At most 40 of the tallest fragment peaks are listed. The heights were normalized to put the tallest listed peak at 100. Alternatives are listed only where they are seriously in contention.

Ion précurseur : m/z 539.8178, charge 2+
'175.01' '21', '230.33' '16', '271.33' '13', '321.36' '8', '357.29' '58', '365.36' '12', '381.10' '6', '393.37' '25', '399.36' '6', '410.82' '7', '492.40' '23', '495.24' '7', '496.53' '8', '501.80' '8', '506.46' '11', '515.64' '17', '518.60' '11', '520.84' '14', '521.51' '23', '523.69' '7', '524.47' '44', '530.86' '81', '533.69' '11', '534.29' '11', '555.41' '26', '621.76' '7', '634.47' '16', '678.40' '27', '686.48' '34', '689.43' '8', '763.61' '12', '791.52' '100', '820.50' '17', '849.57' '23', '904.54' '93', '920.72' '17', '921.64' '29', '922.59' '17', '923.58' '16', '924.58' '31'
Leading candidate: [TMT6plex]-YMPGLLR, 99%
Mods: a TMT 6/10/11-plex tag on the N-terminus
Molecular formula: C47[13C]4H84N11[15N]O11S
Mass error: +0.3 ppm
Explained intensity: 51%
Bond coverage: 5 of 6
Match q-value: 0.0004
Protein: Ryanodine receptor 2 (Ryr2, E9Q401)
Protein's organism: Mus musculus
Precursor neutral mass: 1077.621 Da
Stretches of unproven order: P3-G4
Marked peaks:
- y2-NH3, 271.33
- a1, 365.36
- b1, 393.37
- b2-H2O, 506.46
- b2, 524.47
- parent-H2O^2+, 530.86
- y5, 555.41
- b4, 678.40
- y6, 686.48
- b5, 791.52
- b6, 904.54

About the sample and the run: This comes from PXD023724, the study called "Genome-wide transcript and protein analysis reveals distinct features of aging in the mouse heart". The sample derives from Mus musculus. The digest was prepared with trypsin. Instrument: Orbitrap Fusion (fragmentation by CID). Low-resolution MS/MS; allow 0.5 m/z on fragment masses.